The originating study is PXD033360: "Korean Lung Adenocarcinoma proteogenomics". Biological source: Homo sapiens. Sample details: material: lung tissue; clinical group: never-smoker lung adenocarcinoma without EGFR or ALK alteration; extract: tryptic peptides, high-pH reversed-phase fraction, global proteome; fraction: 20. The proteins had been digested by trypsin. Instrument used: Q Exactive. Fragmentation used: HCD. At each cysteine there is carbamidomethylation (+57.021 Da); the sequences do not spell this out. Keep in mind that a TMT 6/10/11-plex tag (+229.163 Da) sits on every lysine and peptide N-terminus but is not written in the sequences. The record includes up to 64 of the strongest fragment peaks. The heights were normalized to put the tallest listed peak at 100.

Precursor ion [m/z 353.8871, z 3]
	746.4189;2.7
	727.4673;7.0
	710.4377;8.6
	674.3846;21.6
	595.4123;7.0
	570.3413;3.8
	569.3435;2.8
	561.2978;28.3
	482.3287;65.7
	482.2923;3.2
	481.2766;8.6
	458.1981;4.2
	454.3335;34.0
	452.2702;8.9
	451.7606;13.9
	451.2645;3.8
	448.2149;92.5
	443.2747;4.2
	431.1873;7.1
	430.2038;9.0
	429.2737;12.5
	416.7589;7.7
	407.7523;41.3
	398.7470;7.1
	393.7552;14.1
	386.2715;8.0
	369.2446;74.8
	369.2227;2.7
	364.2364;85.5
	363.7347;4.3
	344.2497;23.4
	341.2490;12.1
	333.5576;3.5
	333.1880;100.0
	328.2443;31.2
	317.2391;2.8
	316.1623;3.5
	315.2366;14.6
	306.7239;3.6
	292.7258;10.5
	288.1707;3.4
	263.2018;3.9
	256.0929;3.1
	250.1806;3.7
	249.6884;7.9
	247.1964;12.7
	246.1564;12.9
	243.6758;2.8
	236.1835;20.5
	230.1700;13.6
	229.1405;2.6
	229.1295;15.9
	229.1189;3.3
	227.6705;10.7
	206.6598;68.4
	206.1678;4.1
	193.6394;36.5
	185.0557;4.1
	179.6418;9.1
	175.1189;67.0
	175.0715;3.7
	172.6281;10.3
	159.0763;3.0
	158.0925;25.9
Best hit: RIIDSAR [confident]
Mods: only the fixed ones; Calculated mass: 1058.6399 Da; Explained intensity: 59%; Cleavages seen: 6 of 6; Source protein: 14-3-3 protein sigma (SFN, P31947); Protein positions: 142-148; Precursor neutral mass: 1058.639 Da
Fragment ions:
158.0925 → y1-NH3
159.0763 → internal SA
175.1189 → y1
193.6394 → b1++
229.1189 → internal ID
229.1295 → y2-NH3
230.1700 → tag ion
246.1564 → y2
250.1806 → b2++
306.7239 → b3++
316.1623 → y3-NH3
333.1880 → y3
364.2364 → b4++
386.2715 → b1
398.7470 → b5-H2O++
407.7523 → b5++
430.2038 → y4-H2O
431.1873 → y4-NH3
443.2747 → b6++
448.2149 → y4
482.3287 → b2-NH3
561.2978 → y5
595.4123 → b3-NH3
674.3846 → y6
710.4377 → b4-NH3
727.4673 → b4